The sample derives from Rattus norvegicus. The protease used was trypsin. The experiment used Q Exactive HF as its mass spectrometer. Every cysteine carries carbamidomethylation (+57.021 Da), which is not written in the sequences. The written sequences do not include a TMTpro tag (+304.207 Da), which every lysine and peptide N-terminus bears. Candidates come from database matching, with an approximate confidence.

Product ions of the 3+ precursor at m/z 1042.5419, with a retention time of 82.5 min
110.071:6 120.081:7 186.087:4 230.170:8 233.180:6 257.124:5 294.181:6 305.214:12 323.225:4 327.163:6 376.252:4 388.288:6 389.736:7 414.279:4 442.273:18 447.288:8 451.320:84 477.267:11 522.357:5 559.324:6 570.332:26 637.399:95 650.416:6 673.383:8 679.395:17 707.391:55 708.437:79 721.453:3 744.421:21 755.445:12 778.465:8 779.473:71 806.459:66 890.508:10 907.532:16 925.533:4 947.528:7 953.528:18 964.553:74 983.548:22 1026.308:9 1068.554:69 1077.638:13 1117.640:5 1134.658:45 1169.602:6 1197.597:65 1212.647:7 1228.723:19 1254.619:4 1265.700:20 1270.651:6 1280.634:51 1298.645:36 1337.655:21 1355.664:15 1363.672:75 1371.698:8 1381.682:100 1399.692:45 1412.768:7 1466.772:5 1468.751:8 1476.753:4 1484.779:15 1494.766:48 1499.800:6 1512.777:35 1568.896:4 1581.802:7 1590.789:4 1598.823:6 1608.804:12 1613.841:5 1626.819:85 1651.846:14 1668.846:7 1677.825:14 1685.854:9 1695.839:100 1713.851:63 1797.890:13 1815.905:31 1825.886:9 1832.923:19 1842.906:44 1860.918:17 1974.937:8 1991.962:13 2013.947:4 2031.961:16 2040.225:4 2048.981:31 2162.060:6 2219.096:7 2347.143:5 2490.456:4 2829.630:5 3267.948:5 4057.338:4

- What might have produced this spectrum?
  1) HQHVFDETTLNSFMGLGQAAWK | firm

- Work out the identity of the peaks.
  Imm-H 110.071; Imm-F 120.081; GQ internal 186.087; GQA internal 257.124; whole tag 305.214; a1 414.279; b1 442.273; y1 451.320; b5^2 477.267; y8-NH3^2 559.324; b2 570.332; y2 637.399; a3 679.395; b3 707.391; y3 708.437; a4 778.465; y4 779.473; b4 806.459; y5-NH3 890.508; y5 907.532; a5 925.533; y6-NH3 947.528; b5 953.528; y6 964.553; b6 1068.554; y7 1077.638; y8-NH3 1117.640; y8 1134.658; a7 1169.602; b7 1197.597; y9 1265.700; a8 1270.651; b8-H2O 1280.634; b8 1298.645; a9 1371.698; b9-H2O 1381.682; b9 1399.692; y10 1412.768; a10 1484.779; b10-H2O 1494.766; y11 1499.800; b10 1512.777; a11 1598.823; b11-H2O 1608.804; y12 1613.841; b11 1626.819; a12 1685.854; b12-H2O 1695.839; b12 1713.851; a13 1832.923; b13-H2O 1842.906; b13 1860.918; b14-NH3 1974.937; b14 1991.962; b15-NH3 2031.961; b15 2048.981; b16 2162.060; b17 2219.096; b18 2347.143

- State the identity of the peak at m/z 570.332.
  Assignment for m/z 570.332: b2, i.e. the first 2 residues (HQ), charge 1+.

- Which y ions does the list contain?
  y1, y2, y3, y4, y5, y6, y7, y8, y9, y10, y11 and y12.